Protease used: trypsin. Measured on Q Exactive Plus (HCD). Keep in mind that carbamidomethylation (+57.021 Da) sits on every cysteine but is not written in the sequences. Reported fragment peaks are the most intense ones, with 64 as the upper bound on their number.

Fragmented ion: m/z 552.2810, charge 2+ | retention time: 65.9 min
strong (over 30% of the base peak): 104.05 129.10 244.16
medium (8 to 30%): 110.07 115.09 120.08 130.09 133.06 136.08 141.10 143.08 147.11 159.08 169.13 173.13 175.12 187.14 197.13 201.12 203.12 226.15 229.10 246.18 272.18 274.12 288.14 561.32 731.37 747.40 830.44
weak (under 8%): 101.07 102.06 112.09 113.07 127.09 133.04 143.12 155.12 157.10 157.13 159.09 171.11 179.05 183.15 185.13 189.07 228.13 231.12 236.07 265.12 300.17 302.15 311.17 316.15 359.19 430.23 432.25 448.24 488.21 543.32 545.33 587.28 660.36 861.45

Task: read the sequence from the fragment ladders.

Neutral mass 1102.547 Da (precursor m/z 552.2810, 2+).

y fragments, read from the C-terminus, starting with one water and one proton (19.018):
y1 147.11: +128.09 = K
y2 244.16: +97.05 = P
y3 359.19: +115.03 = D
y4 430.23: +71.04 = A
y5 543.32: +113.09 = L/I
y7 731.37: +188.05 = perhaps G + M (order unknown)
y8 830.44: +99.07 = V
MH+ exceeds the last y ion by 273.11, corresponding to perhaps C(+57.02) + L/I, or S + W (order unknown)

From a start of one proton (1.007), the b ions read from the N-terminal end:
b2 143.08: +142.07 = possibly A + A
b3 274.12: +131.04 = M

These steps get as far as (142.07 Da)MV(188.05 Da)LADPK, leaving the gaps open. I and L are not distinguished.

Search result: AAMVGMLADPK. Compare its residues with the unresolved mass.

- AA: calculated 142.074, observed 142.07
- GM: calculated 188.062, observed 188.05
The peptide's calculated mass is 1102.551 Da.

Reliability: firm
Peak assignments:
147.11,y1
244.16,y2
359.19,y3
430.23,y4
543.32,y5
731.37,y7
830.44,y8
143.08,b2
274.12,b3
129.10,y1-H2O
130.09,y1-NH3
226.15,y2-H2O
115.09,a2
288.14,internal MVG
302.15,internal AMV
104.05,immonium M